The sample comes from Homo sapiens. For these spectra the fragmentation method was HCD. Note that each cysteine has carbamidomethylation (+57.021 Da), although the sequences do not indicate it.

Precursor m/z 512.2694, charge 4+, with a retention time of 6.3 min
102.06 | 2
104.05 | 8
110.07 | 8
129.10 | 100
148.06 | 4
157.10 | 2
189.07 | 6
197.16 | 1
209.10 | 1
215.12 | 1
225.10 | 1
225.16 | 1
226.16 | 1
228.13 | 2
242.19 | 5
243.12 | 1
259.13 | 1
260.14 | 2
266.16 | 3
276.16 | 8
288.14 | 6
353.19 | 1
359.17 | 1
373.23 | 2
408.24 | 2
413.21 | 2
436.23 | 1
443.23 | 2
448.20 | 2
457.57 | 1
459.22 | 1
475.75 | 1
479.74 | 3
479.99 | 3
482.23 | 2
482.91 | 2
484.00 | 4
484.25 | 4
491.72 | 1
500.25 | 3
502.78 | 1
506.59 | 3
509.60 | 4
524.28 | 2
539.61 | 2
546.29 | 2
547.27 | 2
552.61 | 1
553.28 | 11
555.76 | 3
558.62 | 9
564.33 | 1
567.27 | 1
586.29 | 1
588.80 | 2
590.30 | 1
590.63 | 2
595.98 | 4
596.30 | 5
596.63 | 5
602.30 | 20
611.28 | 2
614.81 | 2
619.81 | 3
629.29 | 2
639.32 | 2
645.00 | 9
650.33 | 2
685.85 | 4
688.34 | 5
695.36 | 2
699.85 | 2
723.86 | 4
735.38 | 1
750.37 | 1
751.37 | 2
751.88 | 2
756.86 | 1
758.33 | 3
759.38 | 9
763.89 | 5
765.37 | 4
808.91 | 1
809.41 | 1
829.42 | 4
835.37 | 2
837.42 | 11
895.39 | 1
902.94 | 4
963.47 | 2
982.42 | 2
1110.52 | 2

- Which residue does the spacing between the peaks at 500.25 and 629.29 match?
  Peak-to-peak difference 129.04; matches glutamate (E), residue mass 129.04.

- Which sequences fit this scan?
  IKMGVAAHKKSHEESHKE
Probability: 99%

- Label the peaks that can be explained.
  148.06 y1 | 276.16 y2 | 413.21 y3 | 500.25 y4 | 629.29 y5 | 758.33 y6 | 895.39 y7 | 448.20 y7(2+) | 982.42 y8 | 491.72 y8(2+) | 1110.52 y9 | 555.76 y9(2+) | 619.81 y10(2+) | 688.34 y11(2+) | 723.86 y12(2+) | 482.91 y12(3+) | 759.38 y13(2+) | 506.59 y13(3+) | 808.91 y14(2+) | 539.61 y14(3+) | 837.42 y15(2+) | 558.62 y15(3+) | 902.94 y16(2+) | 602.30 y16(3+) | 645.00 y17(3+) | 484.00 y17(4+) | 242.19 b2 | 373.23 b3 | 259.13 y2-NH3 | 482.23 y4-H2O | 611.28 y5-H2O | 750.37 y13-H2O(2+) | 225.16 b2-NH3 | 228.13 int(GVA) | 288.14 int(MGV) | 353.19 int(KSH) | 359.17 int(MGVA) | 408.24 int(AAHK) | 102.06 imm. E | 104.05 imm. M | 110.07 imm. H | 484.25 y17(4+)+i | 809.41 y14(2+)+i